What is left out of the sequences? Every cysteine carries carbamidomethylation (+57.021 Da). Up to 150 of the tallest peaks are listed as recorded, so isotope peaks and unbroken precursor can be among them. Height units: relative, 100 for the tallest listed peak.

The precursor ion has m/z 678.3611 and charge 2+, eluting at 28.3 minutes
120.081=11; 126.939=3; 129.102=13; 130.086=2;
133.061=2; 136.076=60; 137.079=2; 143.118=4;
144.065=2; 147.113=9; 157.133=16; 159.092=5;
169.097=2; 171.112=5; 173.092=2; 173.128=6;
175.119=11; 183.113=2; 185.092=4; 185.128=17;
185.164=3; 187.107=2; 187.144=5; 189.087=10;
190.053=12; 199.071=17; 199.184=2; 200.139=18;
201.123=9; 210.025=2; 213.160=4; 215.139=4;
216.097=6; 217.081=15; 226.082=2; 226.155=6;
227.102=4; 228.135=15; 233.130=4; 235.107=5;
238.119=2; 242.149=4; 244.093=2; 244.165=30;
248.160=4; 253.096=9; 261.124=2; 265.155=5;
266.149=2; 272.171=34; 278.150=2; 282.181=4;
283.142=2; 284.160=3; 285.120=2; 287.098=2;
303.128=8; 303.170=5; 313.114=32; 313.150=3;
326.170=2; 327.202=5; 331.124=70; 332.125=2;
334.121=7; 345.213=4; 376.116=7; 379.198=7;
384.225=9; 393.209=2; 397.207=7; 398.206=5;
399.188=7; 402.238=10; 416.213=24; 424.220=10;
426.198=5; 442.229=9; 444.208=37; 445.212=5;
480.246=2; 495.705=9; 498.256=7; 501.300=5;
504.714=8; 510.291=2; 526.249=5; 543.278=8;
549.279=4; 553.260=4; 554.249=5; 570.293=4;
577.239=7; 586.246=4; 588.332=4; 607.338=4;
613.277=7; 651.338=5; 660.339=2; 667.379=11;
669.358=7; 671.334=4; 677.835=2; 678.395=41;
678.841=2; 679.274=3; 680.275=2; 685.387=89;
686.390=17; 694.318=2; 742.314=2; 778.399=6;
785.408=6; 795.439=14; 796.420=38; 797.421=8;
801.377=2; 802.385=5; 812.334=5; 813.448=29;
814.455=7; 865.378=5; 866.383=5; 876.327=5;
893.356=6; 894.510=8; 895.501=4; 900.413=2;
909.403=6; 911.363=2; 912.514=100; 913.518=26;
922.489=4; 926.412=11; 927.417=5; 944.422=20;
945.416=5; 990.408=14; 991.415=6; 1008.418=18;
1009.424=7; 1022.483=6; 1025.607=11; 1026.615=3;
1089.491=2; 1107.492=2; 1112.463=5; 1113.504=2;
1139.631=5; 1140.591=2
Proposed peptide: DTNIVQPSVGTPK, 99%
PTMs: none
Calculated mass: 1354.7092 Da
Bond coverage: 11 of 12
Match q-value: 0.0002
Order taken from the database: D1-T2
Ions assigned: 129.102 is y(1)-H2O | 130.086 is y(1)-NH3 | 147.113 is y(1) | 169.097 is int SV-H2O | 185.092 is int PS | 185.164 is int IV-CO | 187.107 is int SV | 189.087 is a(2) | 199.071 is b(2)-H2O | 200.139 is int NI-CO | 213.160 is int IV | 216.097 is int TN | 217.081 is b(2) | 226.155 is y(2)-H2O | 228.135 is int NI | 244.165 is y(2) | 266.149 is int PSV-H2O | 284.160 is int PSV | 303.128 is a(3) | 313.114 is b(3)-H2O | 313.150 is int QPS | 327.202 is y(3)-H2O | 331.124 is b(3) | 332.125 is b(3) isotope | 345.213 is y(3) | 384.225 is y(4)-H2O | 402.238 is y(4) | 416.213 is a(4) | 426.198 is b(4)-H2O | 442.229 is int PSVGT | 444.208 is b(4) | 445.212 is b(4) isotope | 501.300 is y(5) | 526.249 is b(5)-NH3 | 543.278 is b(5) | 588.332 is y(6) | 667.379 is y(7)-H2O | 669.358 is precursor-H2O++ | 671.334 is b(6) | 685.387 is y(7) | 686.390 is y(7) isotope | 795.439 is y(8)-H2O | 796.420 is y(8)-NH3 | 797.421 is y(8)-NH3 isotope | 813.448 is y(8) | 814.455 is y(8) isotope | 894.510 is y(9)-H2O | 912.514 is y(9) | 913.518 is y(9) isotope | 1025.607 is y(10) | 1026.615 is y(10) isotope | 1139.631 is y(11)

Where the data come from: Digest: trypsin. Method used for fragmentation: HCD.